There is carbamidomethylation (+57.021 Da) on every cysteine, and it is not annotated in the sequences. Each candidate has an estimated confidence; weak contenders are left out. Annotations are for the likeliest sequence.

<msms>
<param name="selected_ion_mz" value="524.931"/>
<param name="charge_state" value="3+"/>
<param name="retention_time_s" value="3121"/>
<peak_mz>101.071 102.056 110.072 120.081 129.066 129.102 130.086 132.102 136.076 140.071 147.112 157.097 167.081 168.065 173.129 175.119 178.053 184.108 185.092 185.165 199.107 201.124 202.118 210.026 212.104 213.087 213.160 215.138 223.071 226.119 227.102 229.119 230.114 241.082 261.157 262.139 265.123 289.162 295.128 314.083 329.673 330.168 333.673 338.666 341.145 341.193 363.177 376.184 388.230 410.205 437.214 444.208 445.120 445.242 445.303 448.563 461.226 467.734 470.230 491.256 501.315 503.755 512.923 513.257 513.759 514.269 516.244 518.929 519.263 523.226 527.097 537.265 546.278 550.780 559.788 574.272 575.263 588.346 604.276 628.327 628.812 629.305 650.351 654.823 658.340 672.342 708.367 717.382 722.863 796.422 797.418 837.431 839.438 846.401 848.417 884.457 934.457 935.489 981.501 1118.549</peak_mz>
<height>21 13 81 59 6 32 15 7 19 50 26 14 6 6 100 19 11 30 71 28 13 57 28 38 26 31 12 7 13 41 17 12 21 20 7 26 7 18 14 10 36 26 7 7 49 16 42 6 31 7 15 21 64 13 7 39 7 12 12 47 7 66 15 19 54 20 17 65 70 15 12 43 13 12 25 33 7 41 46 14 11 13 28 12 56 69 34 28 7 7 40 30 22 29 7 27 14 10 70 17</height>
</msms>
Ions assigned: y1 +K 147.11, y2 +D 262.14, y4 +FQ 537.27, y5 +L 650.35, y6 +F 797.42, y7 +S 884.46, y8 +P 981.50, y8^2 491.26, y9^2 +H 559.79, y11^2 +PQ 672.34, y11^3 448.56, y12^2 +T 722.86, b2 +QT 230.11, y1-18 129.10, y1-17 130.09, y9-18^2 550.78, b2-18 212.10, b2-17 213.09, b4-18 437.21, b5-18 574.27, a1 101.07, a2 202.12, p-18^3 518.93, internal PQH 363.18, internal PSFL 445.24, imm. H 110.07, imm. F 120.08, p-18^3+i 519.26
Proposed peptide: QTPQHPSFLFQDK, probability 99%
PTMs: none
Chemical formula: C72H105N19O21
Theoretical neutral mass: 1571.7732 Da
Share of listed intensity explained: 39%
Cleavages seen: 10 of 12
Protein's organism: Homo sapiens
Neutral mass: 1571.771 Da
Residues the ladder does not order: P3-Q4, F10-Q11

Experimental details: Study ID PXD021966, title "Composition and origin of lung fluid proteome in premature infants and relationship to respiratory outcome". In terms of species, the sample is from Homo sapiens. Global proteomics of tracheal aspirate and plasma from intubated extremely premature infants with lung injury, to find the composition and origin of lung fluid proteins and candidate biomarkers of later respiratory outcome. This deposit contains tracheal aspirate and plasma runs from different infants. Sample conditions: material: tracheal aspirate; clinical group: intubated premature infant with lung injury. The proteins had been digested by trypsin. MS/MS on Q Exactive, fragmentation by HCD.